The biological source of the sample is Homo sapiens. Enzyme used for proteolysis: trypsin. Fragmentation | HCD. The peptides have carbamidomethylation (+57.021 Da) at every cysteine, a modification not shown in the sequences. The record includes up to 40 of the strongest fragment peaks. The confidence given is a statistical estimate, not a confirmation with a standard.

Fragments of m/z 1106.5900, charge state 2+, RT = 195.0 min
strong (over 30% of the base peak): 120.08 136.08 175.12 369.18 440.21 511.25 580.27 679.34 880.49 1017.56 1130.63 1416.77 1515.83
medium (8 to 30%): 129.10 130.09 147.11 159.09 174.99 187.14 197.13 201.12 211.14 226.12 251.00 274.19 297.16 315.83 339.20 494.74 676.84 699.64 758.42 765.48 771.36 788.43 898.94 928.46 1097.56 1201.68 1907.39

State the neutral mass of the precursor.
Multiplying (m/z − 1.00728) by 2 gives a neutral mass of 2211.165 Da.

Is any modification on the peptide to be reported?
Yes. Present: cyclisation to pyroglutamate on the N-terminus.

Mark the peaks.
{"y12": 1416.77, "b5": 440.21, "y1": 175.12, "b4": 369.18, "y8": 1017.56, "b6": 511.25, "y9": 1130.63, "b7-H2O": 580.27, "y7": 880.49, "y13": 1515.83, "b8-H2O": 679.34, "y13(2+)": 758.42, "y10": 1201.68, "y6": 765.48, "y2": 274.19}

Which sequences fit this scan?
[-17.0265]-QVSAAASVVSQALHDLLQHVR (firm, 99%)

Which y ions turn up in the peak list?
y1, y2, y6, y7, y8, y9, y10, y12 and y13.

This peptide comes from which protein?
Talin-2 (TLN2, Q9Y4G6), residues 769 to 789.